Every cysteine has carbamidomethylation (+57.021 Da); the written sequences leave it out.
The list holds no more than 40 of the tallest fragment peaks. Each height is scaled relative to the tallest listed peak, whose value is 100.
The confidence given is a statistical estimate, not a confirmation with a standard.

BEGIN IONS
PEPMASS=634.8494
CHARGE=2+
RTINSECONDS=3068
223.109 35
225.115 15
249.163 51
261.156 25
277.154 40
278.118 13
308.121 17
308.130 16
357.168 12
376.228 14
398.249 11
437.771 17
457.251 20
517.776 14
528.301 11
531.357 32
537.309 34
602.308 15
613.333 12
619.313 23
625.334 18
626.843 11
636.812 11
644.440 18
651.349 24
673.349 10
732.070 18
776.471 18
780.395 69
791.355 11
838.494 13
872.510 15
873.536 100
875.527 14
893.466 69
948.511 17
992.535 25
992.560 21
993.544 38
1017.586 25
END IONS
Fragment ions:
780.395  y7
893.466  y8
249.163  a2
277.154  b2
537.309  y5
261.156  y3
992.535  y9
651.349  y6
376.228  b3
Possible identities:
1) YLVLENYIGGK	0.99
Elemental formula: C60H93N13O17
Error: +2.4 ppm
Explained intensity: 36%
Bond coverage: 6 of 10

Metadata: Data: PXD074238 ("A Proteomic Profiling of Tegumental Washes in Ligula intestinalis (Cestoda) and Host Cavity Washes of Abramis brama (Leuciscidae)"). Sample conditions: extract: PBS wash with protease inhibitors. The digest was prepared with trypsin. Which instrument? timsTOF Pro.